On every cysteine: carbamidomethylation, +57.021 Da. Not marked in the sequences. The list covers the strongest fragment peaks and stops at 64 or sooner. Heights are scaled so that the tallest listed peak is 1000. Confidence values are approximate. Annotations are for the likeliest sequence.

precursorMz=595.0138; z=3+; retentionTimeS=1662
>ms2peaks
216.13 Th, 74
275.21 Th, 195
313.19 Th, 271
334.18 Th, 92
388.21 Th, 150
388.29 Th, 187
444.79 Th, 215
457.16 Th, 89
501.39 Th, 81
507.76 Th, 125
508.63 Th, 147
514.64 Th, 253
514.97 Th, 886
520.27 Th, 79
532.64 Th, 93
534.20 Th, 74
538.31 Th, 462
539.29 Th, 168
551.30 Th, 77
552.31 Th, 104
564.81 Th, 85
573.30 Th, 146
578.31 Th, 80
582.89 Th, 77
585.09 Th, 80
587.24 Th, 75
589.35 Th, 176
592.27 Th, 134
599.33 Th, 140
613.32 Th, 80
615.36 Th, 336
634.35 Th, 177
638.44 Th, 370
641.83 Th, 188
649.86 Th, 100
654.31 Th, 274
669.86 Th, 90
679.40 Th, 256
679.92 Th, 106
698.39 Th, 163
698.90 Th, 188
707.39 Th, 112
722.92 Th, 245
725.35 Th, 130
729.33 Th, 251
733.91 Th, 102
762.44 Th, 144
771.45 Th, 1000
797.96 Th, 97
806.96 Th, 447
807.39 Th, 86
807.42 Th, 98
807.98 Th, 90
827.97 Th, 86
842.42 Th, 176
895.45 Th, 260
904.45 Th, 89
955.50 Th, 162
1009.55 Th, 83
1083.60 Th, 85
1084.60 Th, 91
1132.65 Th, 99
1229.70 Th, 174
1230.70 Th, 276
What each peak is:
ion	m/z
int. SK	216.13
y2	275.21
int. PSK	313.19
y3	388.29
y7 2+	444.79
y13 3+	514.64
y14 3+	538.31
int. PSKPE	539.29
b11 2+	573.30
parent-NH3 3+	589.35
int. PEDLH	592.27
y10 2+	615.36
y5	638.44
b12 2+	641.83
int. PSKPED	654.31
y11 2+	679.40
y12 2+	722.92
int. PEDLHH	729.33
y13-H2O 2+	762.44
y13 2+	771.45
y14-H2O 2+	797.96
y14 2+	806.96
b9	895.45
y9	1132.65
y10	1229.70
Ranking:
1) GLAPSKPEDLHHLIKK - 0.99
PTMs: none
Chemical formula: C81H135N23O22
Precursor error: +2.4 ppm
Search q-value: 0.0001
Measured neutral mass: 1782.020 Da
Residues whose order the peaks leave open: G1-L2, E8-D9, L10-H11

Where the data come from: The origin of the sample is Adineta vaga. Peptides were generated by digestion with trypsin. What were the spectra measured on? timsTOF Pro.